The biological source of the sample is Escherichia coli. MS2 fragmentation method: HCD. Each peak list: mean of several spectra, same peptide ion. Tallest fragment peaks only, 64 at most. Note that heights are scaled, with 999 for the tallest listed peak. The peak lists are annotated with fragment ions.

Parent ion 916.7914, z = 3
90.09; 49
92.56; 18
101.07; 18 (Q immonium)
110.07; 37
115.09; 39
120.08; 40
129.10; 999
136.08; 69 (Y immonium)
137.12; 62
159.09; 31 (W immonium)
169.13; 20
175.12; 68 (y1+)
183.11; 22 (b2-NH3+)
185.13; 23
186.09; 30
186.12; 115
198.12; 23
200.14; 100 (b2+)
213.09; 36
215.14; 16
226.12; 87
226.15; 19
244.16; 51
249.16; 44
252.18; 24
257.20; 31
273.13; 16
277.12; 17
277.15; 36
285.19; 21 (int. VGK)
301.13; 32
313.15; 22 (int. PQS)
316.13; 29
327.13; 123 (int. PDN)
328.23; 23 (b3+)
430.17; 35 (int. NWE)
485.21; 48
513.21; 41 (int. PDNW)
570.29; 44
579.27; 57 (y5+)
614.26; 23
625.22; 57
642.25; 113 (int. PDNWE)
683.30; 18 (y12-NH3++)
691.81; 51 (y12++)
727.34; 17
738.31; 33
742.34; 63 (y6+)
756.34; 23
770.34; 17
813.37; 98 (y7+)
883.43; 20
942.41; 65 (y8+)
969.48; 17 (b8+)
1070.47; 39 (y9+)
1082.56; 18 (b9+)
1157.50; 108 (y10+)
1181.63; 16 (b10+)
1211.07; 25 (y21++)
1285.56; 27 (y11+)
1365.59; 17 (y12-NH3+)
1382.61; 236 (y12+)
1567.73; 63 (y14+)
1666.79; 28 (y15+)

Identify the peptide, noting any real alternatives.
1. AKKPDNWEIVGKPQSQEAYGCMLR, probability 0.99

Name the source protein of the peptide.
Glutamate/aspartate import solute-binding protein (gltI, P37902), residues 216 to 239.

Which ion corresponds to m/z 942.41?
Ion y8+ is the peak at m/z 942.41: the last 8 residues (EAYGCMLR), charge 1+.

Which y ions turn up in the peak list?
y1, y5, y6, y7, y8, y9, y10, y11, y12, y14, y15 and y21.